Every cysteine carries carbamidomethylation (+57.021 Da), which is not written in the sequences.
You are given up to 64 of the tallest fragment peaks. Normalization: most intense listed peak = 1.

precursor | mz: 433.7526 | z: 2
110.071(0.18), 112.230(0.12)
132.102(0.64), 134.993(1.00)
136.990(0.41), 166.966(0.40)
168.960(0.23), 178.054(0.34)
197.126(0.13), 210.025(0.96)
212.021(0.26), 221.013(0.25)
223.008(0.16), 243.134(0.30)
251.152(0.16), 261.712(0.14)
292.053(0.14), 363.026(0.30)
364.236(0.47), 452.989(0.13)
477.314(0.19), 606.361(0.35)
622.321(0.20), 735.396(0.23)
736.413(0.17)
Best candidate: LLHIEEL
Match confidence: about even, 45%
Other possibilities: LLHLEEL [about even, 45%]
The sequence fits with Ile and with Leu.
Explained peaks (best match): {"H immonium": 110.07, "y1": 132.10, "y2-H2O": 243.13, "b3": 364.24, "b4": 477.31, "b5": 606.36, "y5-H2O": 622.32, "b6": 735.40}

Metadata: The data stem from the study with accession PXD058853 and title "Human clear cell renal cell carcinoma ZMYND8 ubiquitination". The biological material was derived from Homo sapiens. enzyme=trypsin. The mass spectrometer was LTQ Orbitrap Elite. Multiply charged fragments may be listed at their singly charged m/z, since the data were charge-deconvoluted.